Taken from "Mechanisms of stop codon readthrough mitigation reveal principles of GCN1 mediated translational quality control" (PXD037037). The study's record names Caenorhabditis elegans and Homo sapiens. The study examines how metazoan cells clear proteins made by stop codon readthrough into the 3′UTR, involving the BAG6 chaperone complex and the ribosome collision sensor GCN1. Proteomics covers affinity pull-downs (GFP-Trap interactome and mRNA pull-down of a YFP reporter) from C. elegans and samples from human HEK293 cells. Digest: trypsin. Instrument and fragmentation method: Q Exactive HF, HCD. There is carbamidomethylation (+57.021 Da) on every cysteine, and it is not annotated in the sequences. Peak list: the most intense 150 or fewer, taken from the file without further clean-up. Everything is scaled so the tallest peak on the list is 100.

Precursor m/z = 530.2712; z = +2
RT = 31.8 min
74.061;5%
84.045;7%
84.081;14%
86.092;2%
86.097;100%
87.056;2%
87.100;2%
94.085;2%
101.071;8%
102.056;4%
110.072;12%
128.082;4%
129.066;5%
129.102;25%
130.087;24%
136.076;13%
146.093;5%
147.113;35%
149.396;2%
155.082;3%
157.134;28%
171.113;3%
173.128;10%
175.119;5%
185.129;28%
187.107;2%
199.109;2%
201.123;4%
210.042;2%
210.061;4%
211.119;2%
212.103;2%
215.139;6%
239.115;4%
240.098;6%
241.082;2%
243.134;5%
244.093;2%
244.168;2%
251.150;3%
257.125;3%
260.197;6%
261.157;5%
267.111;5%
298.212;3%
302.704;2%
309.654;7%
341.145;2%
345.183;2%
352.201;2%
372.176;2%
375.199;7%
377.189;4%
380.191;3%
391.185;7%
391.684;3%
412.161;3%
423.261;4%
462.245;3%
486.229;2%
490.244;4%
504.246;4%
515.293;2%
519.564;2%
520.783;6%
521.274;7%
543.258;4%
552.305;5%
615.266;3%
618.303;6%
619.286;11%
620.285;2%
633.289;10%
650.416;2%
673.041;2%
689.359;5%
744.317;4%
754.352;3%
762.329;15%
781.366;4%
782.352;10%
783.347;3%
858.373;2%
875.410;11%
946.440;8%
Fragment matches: imm(E-H2O) = 84.045 | imm(K-NH3) = 84.081 | imm(L/I) = 86.097 | imm(N) = 87.056 | imm(L/I) iso1 = 87.100 | imm(E) = 102.056 | y1-H2O+ = 129.102 | y1-NH3+ = 130.087 | y1+ = 147.113 | a2+ = 157.134 | b2+ = 185.129 | IE-CO internal = 215.139 | IE internal = 243.134 | EN internal = 244.093 | y2+ = 261.157 | b3+ = 298.212 | IEE internal = 372.176 | y3+ = 375.199 | y4-H2O+ = 486.229 | y4+ = 504.246 | y5-H2O+ = 615.266 | y5+ = 633.289 | y6-H2O+ = 744.317 | y6+ = 762.329 | b7-H2O+ = 781.366 | b7-NH3+ = 782.352 | y7+ = 875.410 | y8+ = 946.440
Sequence: IAIEEENNK, probability 99%
Elemental formula: C44H74N12O18 | Calculated monoisotopic mass: 1058.5244 Da | Error: +3.2 ppm | Matched intensity: 61% | Bonds covered: 8 of 8 | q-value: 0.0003